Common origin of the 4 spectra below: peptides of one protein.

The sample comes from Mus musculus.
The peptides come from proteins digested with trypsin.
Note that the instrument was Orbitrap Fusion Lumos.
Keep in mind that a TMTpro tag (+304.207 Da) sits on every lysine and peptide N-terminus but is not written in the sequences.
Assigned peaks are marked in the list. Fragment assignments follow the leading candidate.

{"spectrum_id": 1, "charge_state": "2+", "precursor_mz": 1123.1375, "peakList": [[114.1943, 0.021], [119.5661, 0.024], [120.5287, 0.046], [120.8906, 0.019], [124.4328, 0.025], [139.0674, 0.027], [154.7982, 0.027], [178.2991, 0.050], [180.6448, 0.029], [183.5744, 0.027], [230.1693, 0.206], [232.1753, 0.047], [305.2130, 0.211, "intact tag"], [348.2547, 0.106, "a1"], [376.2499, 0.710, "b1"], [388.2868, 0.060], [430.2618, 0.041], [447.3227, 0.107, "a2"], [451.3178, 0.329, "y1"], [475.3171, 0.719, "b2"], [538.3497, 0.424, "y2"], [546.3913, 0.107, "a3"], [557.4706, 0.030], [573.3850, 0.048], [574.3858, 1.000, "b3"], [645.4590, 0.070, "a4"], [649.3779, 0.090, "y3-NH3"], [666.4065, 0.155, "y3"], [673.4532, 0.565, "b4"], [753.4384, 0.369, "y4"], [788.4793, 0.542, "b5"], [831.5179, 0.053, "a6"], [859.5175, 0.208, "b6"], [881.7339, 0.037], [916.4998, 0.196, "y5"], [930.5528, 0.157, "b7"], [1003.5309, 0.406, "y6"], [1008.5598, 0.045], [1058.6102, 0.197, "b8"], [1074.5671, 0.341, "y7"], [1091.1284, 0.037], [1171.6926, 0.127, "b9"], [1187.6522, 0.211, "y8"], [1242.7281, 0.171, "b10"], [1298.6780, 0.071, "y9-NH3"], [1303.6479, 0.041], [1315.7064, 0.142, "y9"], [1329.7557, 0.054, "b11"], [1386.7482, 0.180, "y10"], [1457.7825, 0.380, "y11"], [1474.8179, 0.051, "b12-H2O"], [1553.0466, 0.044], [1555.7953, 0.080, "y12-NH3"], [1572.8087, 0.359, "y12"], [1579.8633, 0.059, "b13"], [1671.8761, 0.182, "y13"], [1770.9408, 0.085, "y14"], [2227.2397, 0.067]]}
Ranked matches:
  AVVVN[Deamidated]AAQLASYSQSK | firm, 99%

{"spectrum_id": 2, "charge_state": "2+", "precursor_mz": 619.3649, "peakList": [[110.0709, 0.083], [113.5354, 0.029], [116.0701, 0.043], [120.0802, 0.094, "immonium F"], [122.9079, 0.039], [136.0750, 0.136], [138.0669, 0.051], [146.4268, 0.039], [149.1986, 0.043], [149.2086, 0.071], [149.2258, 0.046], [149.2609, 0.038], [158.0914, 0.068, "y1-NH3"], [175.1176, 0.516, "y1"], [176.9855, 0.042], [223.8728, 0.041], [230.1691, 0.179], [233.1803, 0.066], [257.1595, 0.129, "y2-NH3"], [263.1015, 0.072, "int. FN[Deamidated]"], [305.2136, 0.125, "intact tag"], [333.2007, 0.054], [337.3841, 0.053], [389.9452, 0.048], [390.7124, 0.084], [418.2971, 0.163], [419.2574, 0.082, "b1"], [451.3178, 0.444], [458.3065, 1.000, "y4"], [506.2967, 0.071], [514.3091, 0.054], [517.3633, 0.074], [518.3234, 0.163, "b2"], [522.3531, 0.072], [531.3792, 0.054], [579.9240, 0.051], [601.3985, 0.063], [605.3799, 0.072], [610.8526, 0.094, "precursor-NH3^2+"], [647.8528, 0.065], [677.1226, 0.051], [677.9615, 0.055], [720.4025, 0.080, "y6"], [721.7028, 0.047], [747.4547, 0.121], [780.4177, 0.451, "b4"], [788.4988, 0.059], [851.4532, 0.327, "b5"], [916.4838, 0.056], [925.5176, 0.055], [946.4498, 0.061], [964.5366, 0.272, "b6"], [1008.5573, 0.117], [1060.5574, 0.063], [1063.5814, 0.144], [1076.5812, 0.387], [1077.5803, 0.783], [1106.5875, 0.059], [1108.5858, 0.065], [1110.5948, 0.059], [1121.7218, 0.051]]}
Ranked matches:
  NVFN[Deamidated]ALVR | firm, 99%

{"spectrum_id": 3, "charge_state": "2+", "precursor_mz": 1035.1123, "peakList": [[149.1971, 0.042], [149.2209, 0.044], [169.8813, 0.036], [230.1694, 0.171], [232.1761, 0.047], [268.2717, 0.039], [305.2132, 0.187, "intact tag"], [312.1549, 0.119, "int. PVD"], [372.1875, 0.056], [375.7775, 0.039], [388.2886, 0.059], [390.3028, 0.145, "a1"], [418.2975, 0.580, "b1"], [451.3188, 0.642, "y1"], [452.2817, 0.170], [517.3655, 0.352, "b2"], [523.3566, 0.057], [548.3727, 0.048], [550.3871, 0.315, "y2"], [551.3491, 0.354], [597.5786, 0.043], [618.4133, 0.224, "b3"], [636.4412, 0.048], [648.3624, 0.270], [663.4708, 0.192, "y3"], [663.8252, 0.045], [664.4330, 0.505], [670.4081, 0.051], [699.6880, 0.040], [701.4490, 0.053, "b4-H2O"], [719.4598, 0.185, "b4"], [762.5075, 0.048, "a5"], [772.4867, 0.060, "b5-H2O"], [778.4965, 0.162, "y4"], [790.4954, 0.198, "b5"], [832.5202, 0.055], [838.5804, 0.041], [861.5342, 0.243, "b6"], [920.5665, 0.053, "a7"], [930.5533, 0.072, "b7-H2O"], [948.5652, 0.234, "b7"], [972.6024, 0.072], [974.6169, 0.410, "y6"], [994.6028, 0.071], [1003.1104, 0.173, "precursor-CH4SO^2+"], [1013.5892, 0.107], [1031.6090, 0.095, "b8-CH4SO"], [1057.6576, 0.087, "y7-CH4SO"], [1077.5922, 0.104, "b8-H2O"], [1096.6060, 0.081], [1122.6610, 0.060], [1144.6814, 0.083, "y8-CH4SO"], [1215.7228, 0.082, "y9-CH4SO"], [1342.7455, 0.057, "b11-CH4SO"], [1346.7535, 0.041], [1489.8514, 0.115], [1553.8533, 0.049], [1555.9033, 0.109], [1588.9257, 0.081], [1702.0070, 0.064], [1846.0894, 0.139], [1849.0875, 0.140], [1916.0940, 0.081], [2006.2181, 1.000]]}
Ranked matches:
  LVTTAASM[Oxidation]PVDIVK | firm, 99%

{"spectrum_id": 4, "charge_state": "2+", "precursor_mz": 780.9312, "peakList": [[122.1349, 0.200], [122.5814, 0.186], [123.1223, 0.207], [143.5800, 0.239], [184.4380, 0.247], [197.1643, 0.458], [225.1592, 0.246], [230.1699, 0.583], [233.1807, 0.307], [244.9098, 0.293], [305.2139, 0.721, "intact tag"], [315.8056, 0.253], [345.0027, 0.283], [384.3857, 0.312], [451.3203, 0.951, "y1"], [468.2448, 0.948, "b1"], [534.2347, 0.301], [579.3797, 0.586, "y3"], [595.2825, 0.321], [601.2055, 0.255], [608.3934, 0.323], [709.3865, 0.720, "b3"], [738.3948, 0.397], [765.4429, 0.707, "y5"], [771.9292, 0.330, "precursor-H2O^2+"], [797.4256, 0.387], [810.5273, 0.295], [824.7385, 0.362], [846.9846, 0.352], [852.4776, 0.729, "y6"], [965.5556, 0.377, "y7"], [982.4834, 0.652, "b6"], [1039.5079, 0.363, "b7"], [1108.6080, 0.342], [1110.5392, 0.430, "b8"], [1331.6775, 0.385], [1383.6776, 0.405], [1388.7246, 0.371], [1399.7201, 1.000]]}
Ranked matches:
  M[Dioxidation]QLSGEGAK | good, 90%

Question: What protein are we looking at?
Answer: Mitochondrial 2-oxoglutarate/malate carrier protein (Slc25a11, Q9CR62).

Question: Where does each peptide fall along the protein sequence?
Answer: MQLSGEGAK (49-57), NVFNALVR (163-170), AVVVNAAQLASYSQSK (191-206), LVTTAASMPVDIVK (231-244).

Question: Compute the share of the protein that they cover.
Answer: The protein has 314 residues and they cover 47 of them (15%).